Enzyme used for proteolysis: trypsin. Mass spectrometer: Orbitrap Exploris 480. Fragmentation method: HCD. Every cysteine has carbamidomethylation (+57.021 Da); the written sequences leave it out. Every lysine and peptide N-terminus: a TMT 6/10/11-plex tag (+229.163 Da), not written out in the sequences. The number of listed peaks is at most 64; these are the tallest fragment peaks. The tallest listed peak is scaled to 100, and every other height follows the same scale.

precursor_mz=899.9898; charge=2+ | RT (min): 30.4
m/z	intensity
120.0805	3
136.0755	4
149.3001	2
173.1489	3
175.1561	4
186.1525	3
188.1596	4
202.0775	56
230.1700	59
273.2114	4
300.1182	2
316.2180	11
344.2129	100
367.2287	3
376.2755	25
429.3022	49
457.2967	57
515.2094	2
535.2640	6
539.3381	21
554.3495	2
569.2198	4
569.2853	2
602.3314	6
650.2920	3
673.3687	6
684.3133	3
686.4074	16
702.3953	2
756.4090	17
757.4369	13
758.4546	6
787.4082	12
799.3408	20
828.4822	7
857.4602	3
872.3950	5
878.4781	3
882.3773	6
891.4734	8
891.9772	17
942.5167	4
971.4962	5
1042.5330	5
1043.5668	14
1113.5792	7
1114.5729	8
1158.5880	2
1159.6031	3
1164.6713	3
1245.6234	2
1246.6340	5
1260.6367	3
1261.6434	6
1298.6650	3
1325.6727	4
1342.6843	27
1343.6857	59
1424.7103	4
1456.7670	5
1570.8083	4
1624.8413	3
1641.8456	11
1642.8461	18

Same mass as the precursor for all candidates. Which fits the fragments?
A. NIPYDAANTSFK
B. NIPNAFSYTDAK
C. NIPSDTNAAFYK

C, namely NIPSDTNAAFYK. Per candidate, the matched b and y ions number 6 for A, 6 for B and 19 for C.

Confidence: almost certain
Annotation: 376.2755: y1 | 539.3381: y2 | 686.4074: y3 | 757.4369: y4 | 828.4822: y5 | 942.5167: y6 | 1043.5668: y7 | 1158.5880: y8 | 1245.6234: y9 | 1342.6843: y10 | 344.2129: b1 | 457.2967: b2 | 554.3495: b3 | 756.4090: b5 | 857.4602: b6 | 971.4962: b7 | 1042.5330: b8 | 1113.5792: b9 | 1260.6367: b10 | 1325.6727: y10-NH3 | 316.2180: a1 | 429.3022: a2 | 891.4734: precursor-NH3++ | 300.1182: internal-PSD | 515.2094: internal-PSDTN | 120.0805: immonium F | 136.0755: immonium Y | 230.1700: tag ion | 891.9772: precursor-NH3++ isotope | 1114.5729: b9 isotope